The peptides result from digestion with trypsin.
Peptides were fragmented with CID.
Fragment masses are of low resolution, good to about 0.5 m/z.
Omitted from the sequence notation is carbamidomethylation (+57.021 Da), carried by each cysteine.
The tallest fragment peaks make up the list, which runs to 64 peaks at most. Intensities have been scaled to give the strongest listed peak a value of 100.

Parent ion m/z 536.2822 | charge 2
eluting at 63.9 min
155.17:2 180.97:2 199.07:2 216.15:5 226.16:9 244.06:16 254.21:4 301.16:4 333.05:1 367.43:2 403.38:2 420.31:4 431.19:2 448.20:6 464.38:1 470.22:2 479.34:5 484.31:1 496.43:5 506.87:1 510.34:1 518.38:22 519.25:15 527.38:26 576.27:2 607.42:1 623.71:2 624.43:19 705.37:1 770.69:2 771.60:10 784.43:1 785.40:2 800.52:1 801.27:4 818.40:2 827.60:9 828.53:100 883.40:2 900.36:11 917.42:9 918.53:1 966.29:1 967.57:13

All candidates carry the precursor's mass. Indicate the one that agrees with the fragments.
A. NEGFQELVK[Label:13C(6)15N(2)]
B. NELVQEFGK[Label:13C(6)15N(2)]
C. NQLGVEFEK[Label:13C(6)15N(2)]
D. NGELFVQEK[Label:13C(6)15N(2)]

Answer: A

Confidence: 0.99
Explained peaks:
155.17	y1 +K[Label:13C(6)15N(2)]
254.21	y2 +V
496.43	y4 +EL
624.43	y5 +Q
771.60	y6 +F
828.53	y7 +G
244.06	b2 +NE
301.16	b3 +G
448.20	b4 +F
576.27	b5 +Q
818.40	b7 +EL
917.42	b8 +V
226.16	b2-H2O
801.27	b7-NH3
900.36	b8-NH3
216.15	a2
420.31	a4
527.38	precursor-H2O 2+
918.53	b8 isotope